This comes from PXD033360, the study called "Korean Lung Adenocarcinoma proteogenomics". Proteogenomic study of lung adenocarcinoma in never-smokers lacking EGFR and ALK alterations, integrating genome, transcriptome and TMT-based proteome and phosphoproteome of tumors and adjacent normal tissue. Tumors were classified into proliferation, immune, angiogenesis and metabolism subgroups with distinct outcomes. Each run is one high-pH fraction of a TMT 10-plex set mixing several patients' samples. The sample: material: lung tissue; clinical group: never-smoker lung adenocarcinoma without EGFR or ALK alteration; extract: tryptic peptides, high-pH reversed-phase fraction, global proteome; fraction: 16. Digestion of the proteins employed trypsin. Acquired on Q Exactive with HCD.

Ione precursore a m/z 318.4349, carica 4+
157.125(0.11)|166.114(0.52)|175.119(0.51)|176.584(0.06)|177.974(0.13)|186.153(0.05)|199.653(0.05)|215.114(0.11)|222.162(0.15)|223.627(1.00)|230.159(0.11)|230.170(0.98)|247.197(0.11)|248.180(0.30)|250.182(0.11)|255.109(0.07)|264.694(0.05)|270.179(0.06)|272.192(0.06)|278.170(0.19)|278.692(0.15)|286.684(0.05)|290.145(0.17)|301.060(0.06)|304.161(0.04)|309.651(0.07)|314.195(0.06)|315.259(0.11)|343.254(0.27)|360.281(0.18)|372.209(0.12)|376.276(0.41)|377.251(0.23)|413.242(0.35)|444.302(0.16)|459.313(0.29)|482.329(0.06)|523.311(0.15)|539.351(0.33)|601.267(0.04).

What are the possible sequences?
1) [TMT6plex]-LRGPGDDRR (confidence 99%)

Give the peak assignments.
{"y1+": 175.119, "y2++": 166.114, "y3++": 223.627, "y5++": 309.651, "b1+": 343.254, "b2++": 250.182, "b3++": 278.692, "b6++": 413.242, "y2-NH3+": 314.195, "y3-NH3++": 215.114, "y5-NH3+": 601.267, "b2-NH3+": 482.329, "b3-NH3+": 539.351, "b3-NH3++": 270.179, "a1+": 315.259, "intact tag": 230.170}

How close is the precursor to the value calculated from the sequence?
Theoretical m/z 318.4349; mass error 0.0 ppm.

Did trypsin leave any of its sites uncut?
2, namely after R2 and R8.

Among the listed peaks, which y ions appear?
y1, y2, y3 and y5.

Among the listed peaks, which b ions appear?
b1, b2, b3 and b6.